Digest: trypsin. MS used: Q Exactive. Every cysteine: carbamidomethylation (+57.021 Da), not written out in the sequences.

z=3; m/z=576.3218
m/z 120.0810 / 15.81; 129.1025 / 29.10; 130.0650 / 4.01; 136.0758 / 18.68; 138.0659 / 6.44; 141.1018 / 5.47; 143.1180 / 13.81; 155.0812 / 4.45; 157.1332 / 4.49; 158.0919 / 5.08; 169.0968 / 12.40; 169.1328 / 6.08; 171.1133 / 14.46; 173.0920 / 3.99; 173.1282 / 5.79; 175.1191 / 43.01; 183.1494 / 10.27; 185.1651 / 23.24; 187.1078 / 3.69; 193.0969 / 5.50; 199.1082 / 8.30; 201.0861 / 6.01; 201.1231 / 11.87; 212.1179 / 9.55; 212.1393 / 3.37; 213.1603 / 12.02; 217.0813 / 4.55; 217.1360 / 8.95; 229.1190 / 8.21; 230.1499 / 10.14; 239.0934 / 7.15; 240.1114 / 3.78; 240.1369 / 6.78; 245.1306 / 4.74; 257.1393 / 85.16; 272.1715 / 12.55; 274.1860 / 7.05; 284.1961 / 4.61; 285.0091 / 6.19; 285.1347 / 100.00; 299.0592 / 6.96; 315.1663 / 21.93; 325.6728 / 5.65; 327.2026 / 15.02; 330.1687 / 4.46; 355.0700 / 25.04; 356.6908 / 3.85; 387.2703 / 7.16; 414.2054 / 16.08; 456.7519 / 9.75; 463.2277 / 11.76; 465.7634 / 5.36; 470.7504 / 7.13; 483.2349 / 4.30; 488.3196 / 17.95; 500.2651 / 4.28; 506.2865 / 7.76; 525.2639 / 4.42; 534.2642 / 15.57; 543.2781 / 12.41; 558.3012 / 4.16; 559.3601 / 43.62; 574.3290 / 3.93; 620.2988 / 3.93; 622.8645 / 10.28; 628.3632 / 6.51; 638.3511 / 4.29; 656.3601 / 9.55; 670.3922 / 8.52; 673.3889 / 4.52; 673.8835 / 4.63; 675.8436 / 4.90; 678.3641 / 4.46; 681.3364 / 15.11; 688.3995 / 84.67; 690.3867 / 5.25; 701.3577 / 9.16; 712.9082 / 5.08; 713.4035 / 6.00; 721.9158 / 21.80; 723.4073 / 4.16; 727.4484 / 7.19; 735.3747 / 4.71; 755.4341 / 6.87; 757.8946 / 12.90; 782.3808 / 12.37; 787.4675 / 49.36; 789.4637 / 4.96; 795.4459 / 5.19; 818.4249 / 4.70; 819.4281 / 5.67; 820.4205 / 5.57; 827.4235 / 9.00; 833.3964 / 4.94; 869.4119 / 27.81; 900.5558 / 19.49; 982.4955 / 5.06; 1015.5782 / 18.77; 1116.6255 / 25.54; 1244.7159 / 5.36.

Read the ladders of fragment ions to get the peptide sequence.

The 3+ precursor at m/z 576.3218 corresponds to a neutral mass of 1725.944 Da.

y ladder (C-terminus first), start = water + proton (19.018):
y1 175.1191: +156.1013 = R
y2 274.1860: +99.0669 = V
y3 387.2703: +113.0843 = L/I
y4 488.3196: +101.0493 = T
y5 559.3601: +71.0405 = A
y6 688.3995: +129.0394 = E
y7 787.4675: +99.0680 = V
y8 900.5558: +113.0883 = L/I
y9 1015.5782: +115.0224 = D
y10 1116.6255: +101.0473 = T
y11 1244.7159: +128.0904 = K
From the last y ion to the intact peptide (MH+): 482.23 = an unread stretch

In the b series, reading runs from the N-terminus and begins at a proton (1.007):
b2 285.1347: +284.1274 = maybe F + H; order not shown
b4 483.2349: +198.1002 = maybe P + T; order not shown

Sequence with mass gaps: {284.1274}{198.1002}KTDLVEATLVR. I and L are not distinguished.

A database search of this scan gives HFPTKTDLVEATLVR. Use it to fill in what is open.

284.1274 = HF (calculated 284.127)
198.1002 = PT (calculated 198.100)
The peptide's calculated mass is 1725.941 Da.

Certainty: very strong
Matched peaks: {"y(1)": 175.1191, "y(2)": 274.1860, "y(3)": 387.2703, "y(4)": 488.3196, "y(5)": 559.3601, "y(6)": 688.3995, "y(7)": 787.4675, "y(8)": 900.5558, "y(9)": 1015.5782, "y(10)": 1116.6255, "y(11)": 1244.7159, "y(11) 2+": 622.8645, "y(12) 2+": 673.3889, "y(13) 2+": 721.9158, "y(14) 2+": 795.4459, "b(2)": 285.1347, "b(4)": 483.2349, "b(6) 2+": 356.6908, "b(7) 2+": 414.2054, "b(8) 2+": 470.7504, "y(1)-NH3": 158.0919, "y(6)-H2O": 670.3922, "y(13)-H2O 2+": 712.9082, "y(13)-NH3 2+": 713.4035, "a(2)": 257.1393, "int(AT-H2O)": 155.0812, "int(PT-CO)": 171.1133, "int(AT)": 173.0920, "int(LV-CO)": 185.1651, "int(PT)": 199.1082, "int(EA)": 201.0861, "int(DL-CO)": 201.1231, "int(TK-H2O)": 212.1393, "int(LV)": 213.1603, "int(TD)": 217.0813, "int(DL)": 229.1190, "int(TK)": 230.1499, "int(FP)": 245.1306, "int(PTK)": 327.2026, "int(TDL)": 330.1687, "int(PTKTD)": 543.2781, "int(PTKTDL)": 656.3601, "imm F": 120.0810}